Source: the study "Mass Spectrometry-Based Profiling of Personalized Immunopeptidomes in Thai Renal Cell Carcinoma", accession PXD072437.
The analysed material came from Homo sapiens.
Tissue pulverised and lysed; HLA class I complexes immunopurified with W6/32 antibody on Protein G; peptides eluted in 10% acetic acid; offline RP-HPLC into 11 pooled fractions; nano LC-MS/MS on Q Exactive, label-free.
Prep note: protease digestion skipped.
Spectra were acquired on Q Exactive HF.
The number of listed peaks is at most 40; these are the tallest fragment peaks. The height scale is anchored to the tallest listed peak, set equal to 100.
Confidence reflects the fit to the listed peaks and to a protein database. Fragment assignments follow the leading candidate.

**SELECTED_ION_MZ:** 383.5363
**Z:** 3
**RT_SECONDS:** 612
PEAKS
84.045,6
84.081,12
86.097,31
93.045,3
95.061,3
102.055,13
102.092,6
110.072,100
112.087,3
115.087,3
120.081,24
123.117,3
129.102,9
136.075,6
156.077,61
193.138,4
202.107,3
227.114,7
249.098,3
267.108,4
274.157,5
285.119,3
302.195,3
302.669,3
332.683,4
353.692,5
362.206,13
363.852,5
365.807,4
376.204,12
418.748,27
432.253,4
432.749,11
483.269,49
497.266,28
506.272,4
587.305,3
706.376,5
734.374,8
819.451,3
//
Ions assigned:
- 156.077: y1
- 285.119: y2
- 274.157: b4²⁺
- 302.669: b5²⁺
- 376.204: b6²⁺
- 432.749: b7²⁺
- 497.266: b8²⁺
- 267.108: y2-H2O
- 227.114: b2-NH3
- 587.305: b5-NH3
- 734.374: b6-NH3
- 84.045: immonium E-H2O
- 86.097: immonium L/I
- 102.055: immonium E
- 110.072: immonium H
- 112.087: immonium R-NH3
- 120.081: immonium F
Best hit: SRFRGFLEH
Certainty: 0.98
Precursor mass error: -1.4 ppm
Share of listed intensity explained: 64%
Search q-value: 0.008
Protein match: Phospholipid-transporting ATPase VD (ATP10D, Q9P241)
Position in protein: 253-261
Precursor neutral mass: 1147.587 Da
Order not fixed by the main ion series: S1-R4